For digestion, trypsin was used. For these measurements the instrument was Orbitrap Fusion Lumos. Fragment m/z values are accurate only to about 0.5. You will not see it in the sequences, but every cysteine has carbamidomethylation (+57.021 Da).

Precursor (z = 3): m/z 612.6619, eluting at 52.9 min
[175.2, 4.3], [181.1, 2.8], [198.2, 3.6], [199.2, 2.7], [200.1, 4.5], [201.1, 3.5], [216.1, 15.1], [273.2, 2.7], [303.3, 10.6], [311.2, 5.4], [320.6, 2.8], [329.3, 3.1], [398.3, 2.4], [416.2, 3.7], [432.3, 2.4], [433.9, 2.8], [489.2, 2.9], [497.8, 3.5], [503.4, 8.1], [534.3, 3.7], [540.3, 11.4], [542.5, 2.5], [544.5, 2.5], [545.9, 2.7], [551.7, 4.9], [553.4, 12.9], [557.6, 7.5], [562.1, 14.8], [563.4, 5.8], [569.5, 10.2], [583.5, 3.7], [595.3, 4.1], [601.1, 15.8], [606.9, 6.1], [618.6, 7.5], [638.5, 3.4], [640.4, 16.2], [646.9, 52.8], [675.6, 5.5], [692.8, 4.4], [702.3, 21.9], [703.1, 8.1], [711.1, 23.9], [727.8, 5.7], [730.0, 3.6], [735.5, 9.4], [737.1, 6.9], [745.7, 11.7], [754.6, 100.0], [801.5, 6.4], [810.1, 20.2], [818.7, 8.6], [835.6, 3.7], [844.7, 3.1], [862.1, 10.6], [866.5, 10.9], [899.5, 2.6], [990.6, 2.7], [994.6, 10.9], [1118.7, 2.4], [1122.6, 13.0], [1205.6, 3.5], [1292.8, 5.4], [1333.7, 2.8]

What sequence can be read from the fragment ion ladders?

With m/z 612.6619 and charge 3+, the precursor has a neutral mass of 1834.964 Da.

y series, C-terminal end first, starting from the mass of water plus a proton (19.018):
y1 175.2: +156.2 = R
y2 303.3: +128.1 = K/Q
y3 432.3: +129.0 = E
y4 503.4: +71.1 = A
y5 640.4: +137.0 = H
y7 866.5: +226.1 = maybe E + P, or L/I + L/I; order not shown
y8 994.6: +128.1 = K/Q
y9 1122.6: +128.0 = K/Q
y11 1292.8: +170.2 = maybe A + V, or G + L/I; order not shown
What remains between the final y ion and the whole peptide (MH+)? 543.2 = an unassigned stretch

b ions, from the N-terminus, starting at a proton (1.007):
b2 201.1: +200.1 = maybe A + E, or L/I + S, or T + V; order not shown
b3 329.3: +128.2 = K/Q
b4 416.2: +86.9 = S
b ion 1333.7: +917.5 = an unassigned stretch

Joining the ladders at b 416.2 and y 1292.8: 128.0 = K/Q

Result: (200.1 Da)(K/Q)S(K/Q)(170.2 Da)(K/Q)(K/Q)(226.1 Da)HAE(K/Q)R, incomplete where a mass is shown.

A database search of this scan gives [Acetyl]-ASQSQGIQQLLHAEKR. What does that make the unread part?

[Acetyl]-AS weighs 200.080, for the gap of 200.1.
GI weighs 170.106, for the gap of 170.2.
LL weighs 226.168, for the gap of 226.1.
Peptide mass: 1834.965 Da (calculated).

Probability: 0.99
Fragment annotation: 175.2 y1, 201.1 b2, 303.3 y2, 311.2 b3-H2O, 329.3 b3, 398.3 b4-H2O, 416.2 b4, 432.3 y3, 433.9 y7^2, 497.8 y8^2, 503.4 y4, 540.3 y14-H2O^3 or y14-NH3^3, 542.5 b10^2, 562.1 y9^2, 618.6 y10^2, 640.4 y5, 646.9 y11^2, 711.1 y12^2, 735.5 y6-H2O, 754.6 y13^2, 818.7 y14^2, 862.1 y15^2, 866.5 y7, 994.6 y8, 1122.6 y9, 1292.8 y11, 1333.7 b12